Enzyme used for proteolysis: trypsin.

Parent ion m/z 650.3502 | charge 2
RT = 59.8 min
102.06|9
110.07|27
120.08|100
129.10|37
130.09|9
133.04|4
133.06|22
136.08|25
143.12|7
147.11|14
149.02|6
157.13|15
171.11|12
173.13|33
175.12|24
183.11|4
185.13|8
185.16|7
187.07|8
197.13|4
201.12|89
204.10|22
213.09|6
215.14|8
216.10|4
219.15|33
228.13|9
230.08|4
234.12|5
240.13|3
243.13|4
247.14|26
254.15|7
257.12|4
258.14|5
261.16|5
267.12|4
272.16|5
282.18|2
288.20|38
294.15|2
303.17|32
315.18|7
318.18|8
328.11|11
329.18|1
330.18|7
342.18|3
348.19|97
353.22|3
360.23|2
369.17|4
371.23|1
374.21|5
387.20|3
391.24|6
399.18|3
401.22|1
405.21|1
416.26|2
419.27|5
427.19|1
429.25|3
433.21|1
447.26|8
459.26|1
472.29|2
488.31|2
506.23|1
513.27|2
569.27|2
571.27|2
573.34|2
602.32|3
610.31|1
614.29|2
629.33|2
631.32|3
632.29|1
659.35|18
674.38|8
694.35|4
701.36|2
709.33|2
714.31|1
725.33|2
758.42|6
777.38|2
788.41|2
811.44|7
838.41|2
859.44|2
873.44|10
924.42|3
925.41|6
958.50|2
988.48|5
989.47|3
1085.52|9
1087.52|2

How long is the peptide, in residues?
11 residues.

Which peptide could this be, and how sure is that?
1) LNNFHTIGDIR 0.90

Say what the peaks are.
H immonium: 110.07
F immonium: 120.08
y1: 175.12
b2: 228.13
int TIG-H2O: 254.15
int TIG: 272.16
y2: 288.20
y6-NH3 2+: 329.18
b3: 342.18
y5: 573.34
y6: 674.38
y7: 811.44
y8: 958.50

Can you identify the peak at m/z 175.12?
Peak m/z 175.12 -> y1: the last residue (R), charge 1+.